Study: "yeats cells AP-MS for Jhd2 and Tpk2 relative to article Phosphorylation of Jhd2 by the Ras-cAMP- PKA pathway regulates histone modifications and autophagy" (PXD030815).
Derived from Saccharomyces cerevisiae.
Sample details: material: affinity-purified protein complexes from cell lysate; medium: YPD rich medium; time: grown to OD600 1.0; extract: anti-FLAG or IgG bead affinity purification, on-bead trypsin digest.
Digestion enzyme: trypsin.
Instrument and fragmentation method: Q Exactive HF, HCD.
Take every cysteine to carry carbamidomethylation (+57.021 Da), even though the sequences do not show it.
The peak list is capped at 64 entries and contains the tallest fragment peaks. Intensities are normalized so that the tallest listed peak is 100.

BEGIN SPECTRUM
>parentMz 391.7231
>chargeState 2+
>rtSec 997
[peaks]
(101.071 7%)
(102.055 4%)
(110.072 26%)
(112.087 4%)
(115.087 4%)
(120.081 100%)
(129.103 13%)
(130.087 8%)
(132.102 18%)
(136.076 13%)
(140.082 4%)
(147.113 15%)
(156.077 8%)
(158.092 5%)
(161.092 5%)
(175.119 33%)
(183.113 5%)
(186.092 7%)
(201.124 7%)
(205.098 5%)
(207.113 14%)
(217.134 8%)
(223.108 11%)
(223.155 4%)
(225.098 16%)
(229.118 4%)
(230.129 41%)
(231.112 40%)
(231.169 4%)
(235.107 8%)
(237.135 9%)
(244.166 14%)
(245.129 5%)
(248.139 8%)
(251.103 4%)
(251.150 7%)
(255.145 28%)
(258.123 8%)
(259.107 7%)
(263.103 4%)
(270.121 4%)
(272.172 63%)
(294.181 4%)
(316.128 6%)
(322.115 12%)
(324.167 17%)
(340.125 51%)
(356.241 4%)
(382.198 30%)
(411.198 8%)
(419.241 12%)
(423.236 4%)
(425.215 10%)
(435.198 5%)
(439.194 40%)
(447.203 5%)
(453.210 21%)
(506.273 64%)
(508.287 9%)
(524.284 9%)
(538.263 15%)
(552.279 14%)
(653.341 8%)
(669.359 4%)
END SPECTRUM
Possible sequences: {"IDSHVVL": "75%"}
What each peak is: 132.102 = y_1 +L; 231.169 = y_2 +V; 669.359 = y_6; 229.118 = b_2 +ID; 453.210 = b_4 +SH; 552.279 = b_5 +V; 435.198 = b_4-18; 201.124 = a_2; 425.215 = a_4; 524.284 = a_5; 110.072 = immonium H